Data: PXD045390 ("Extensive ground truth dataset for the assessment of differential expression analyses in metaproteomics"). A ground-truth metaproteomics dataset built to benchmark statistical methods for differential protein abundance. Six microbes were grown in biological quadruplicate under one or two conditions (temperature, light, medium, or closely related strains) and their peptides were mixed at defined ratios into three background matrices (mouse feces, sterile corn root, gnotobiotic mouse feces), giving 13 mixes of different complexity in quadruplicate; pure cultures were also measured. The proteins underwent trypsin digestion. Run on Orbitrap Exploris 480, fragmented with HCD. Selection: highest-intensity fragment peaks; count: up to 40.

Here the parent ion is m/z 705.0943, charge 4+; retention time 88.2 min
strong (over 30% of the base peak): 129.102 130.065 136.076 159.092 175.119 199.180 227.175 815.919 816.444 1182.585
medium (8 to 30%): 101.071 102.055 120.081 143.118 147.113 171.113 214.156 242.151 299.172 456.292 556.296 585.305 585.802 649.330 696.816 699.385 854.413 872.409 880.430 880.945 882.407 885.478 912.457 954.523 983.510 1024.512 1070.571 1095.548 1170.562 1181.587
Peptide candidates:
1) QLTAETGGNWEGYLQSVANEHAASKR, 90%
Mods: none | Chemical formula: C120H185N37O42 | Theoretical neutral mass: 2816.3478 Da | Backbone bonds with an ion: 9 of 25 | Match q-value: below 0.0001 | Order taken from the database: Q1-L2, T3-N9, G12-L14, S16-V17, N19-K25
Peak assignments: 101.071 is a1 | 102.055 is imm. E | 136.076 is imm. Y | 159.092 is imm. W | 175.119 is y1 | 214.156 is a2 | 242.151 is b2 | 585.305 is y11++ | 585.802 is y11++ isotope | 649.330 is y12++ | 815.919 is y15++ | 854.413 is b9-H2O | 872.409 is b9 | 880.430 is y16++ | 912.457 is y8 | 983.510 is y9